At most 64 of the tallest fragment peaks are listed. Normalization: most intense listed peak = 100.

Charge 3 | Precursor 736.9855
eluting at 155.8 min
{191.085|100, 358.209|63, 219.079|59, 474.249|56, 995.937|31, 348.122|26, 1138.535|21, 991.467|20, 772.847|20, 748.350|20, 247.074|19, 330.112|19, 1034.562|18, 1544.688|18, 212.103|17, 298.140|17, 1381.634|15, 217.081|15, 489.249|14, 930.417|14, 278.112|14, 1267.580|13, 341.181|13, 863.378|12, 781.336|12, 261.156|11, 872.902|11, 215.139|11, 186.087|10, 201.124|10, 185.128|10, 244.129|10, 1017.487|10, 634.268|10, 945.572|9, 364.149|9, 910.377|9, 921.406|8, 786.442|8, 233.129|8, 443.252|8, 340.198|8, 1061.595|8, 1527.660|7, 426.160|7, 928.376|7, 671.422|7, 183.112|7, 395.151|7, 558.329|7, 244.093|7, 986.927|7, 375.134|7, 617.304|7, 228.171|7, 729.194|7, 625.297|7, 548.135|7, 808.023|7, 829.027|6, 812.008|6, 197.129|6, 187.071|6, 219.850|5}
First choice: SMMDTVYNEFKDMQMPNK - confident, 99%
Molecular formula: C93H145N23O31S4
Precursor error: -0.6 ppm
Explained intensity: 67%
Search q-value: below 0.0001
Protein match: Sulfite reductase, dissimilatory-type, beta subunit (dsrB-1, Q8KE39)
Species: Chlorobaculum tepidum
Peak annotations: 261.156 y2; 358.209 y3; 489.249 y4; 617.304 y5; 748.350 y6; 863.378 y7; 991.467 y8; 1138.535 y9; 1267.580 y10; 1381.634 y11; 1544.688 y12; 772.847 y12++; 872.902 y14++; 930.417 y15++; 995.937 y16++; 219.079 b2; 244.129 y2-NH3; 340.198 y3-H2O; 341.181 y3-NH3; 1527.660 y12-NH3; 921.406 y15-H2O++; 986.927 y16-H2O++; 191.085 a2; 183.112 internal TV-H2O; 201.124 internal TV; 212.103 internal PN; 217.081 internal DT; 244.093 internal NE; 247.074 internal MD; 278.112 internal YN; 330.112 internal MDT-H2O; 348.122 internal MDT; 375.134 internal DMQ

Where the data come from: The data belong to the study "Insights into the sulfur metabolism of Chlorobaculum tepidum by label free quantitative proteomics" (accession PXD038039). Sample from Chlorobaculum tepidum TLS. The sample: material: whole cell lysate; time: 40 hours post incubation. The protease used was trypsin. For these spectra the fragmentation method was HCD.